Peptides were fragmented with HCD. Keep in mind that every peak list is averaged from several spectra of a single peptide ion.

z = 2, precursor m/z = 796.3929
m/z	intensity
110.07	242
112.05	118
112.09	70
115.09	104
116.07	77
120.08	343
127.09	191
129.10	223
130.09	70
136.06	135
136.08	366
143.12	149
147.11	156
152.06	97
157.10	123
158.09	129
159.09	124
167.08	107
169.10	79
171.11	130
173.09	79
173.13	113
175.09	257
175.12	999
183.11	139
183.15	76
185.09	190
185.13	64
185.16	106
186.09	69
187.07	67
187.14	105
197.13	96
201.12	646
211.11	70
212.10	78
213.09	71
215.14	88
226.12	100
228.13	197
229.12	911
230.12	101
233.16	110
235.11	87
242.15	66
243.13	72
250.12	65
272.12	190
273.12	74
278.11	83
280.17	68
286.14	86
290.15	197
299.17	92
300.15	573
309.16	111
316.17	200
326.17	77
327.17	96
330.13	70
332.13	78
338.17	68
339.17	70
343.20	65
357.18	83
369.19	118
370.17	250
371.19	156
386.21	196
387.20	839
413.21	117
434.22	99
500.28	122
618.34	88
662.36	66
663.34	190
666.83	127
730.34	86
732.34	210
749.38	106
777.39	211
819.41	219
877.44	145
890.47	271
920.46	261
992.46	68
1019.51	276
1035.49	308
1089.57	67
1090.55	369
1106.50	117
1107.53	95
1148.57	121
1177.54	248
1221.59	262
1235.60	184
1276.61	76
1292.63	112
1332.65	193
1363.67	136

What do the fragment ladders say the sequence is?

The precursor m/z of 796.3929 at charge 2+ translates to a neutral mass of 1590.771 Da.

y ions, from the C-terminus, starting at water plus a proton (19.018):
y1 175.12: +156.10 = R
y2 290.15: +115.03 = perhaps D
y3 387.20: +97.05 = P
y4 500.28: +113.08 = L/I
y6 777.39: +277.11 = a gap that may be N + Y (this step gives no order)
y7 890.47: +113.08 = L/I
y8 1019.51: +129.04 = E
y9 1090.55: +71.04 = A
y10 1221.59: +131.04 = M
y11 1292.63: +71.04 = A
y12 1363.67: +71.04 = A
Taking the last y ion from MH+ leaves 228.11 = a gap that may be D + L/I, or E + V, or M + P (this step gives no order)

Series: b; read from: N-terminus; start: a proton (1.007):
b2 229.12: +228.11 = a gap that may be D + L/I, or E + V, or M + P (this step gives no order)
b3 300.15: +71.03 = A
b4 371.19: +71.04 = A

That gives [228.11 Da]AAMAEL[277.11 Da]LP[115.03 Da]R; these steps do not settle the rest. Each L may be isoleucine.

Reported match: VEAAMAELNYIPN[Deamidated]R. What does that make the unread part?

The gap of 228.11 is VE, calculated 228.111.
The gap of 277.11 is NY, calculated 277.106.
The gap of 115.03 is N[Deamidated], calculated 115.027.
Its calculated mass is 1590.771 Da, and the precursor gives 1590.771.

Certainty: 99%
Fragment annotation: Imm-R-NH3 112.09, Imm-Y 136.08, y(1)-NH3 158.09, y(1) 175.12, internal PN[Deamidated]-CO 185.09, a(2) 201.12, b(2)-H2O 211.11, internal PN[Deamidated] 213.09, internal EL-CO 215.14, internal LN 228.13, b(2) 229.12, internal EL 243.13, internal NY-CO 250.12, internal EAA 272.12, y(2)-NH3 273.12, internal NY 278.11, y(2) 290.15, b(3) 300.15, internal IPN[Deamidated] 326.17, internal MAE 332.13, internal ELN-H2O 339.17, a(4) 343.20, internal ELN 357.18, y(3)-H2O 369.19, y(3)-NH3 370.17, b(4) 371.19, y(3) 387.20, y(4) 500.28, y(6) 777.39, y(7) 890.47, y(8) 1019.51, y(9) 1090.55, y(10) 1221.59, y(11) 1292.63, y(12) 1363.67